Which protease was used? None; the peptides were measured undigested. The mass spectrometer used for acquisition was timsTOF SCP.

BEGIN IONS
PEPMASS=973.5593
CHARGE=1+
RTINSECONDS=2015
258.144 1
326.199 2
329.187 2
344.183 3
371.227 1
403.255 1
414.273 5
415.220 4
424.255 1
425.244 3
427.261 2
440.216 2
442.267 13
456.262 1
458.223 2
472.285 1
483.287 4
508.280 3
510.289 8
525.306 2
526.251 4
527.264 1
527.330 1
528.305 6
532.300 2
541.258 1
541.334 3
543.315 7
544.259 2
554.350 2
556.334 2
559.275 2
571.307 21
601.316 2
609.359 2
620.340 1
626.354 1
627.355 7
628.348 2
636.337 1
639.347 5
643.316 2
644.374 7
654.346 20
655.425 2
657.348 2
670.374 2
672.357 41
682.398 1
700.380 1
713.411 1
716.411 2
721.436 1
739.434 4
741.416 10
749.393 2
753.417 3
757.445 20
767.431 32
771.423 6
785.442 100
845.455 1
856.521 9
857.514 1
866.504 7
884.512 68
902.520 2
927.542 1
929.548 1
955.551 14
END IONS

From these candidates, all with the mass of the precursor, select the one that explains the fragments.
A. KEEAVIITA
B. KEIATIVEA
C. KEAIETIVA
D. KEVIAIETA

Option C: KEAIETIVA. b and y ion matches: 6 for A, 8 for B, 11 for C and 5 for D.

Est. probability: 99%
Peaks accounted for: 785.442 b7, 884.512 b8, 672.357 b6, 767.431 b7-H2O, 571.307 b5, 757.445 a7, 654.346 b6-H2O, 955.551 prec-H2O, 442.267 b4, 856.521 a8, 543.315 a5, 866.504 b8-H2O, 414.273 a4, 415.220 internal AIET, 425.244 b4-NH3, 344.183 internal IET, 329.187 b3, 716.411 y7, 532.300 y5, 845.455 y8, 424.255 b4-H2O, 857.514 a8 iso1, 403.255 y4, 258.144 b2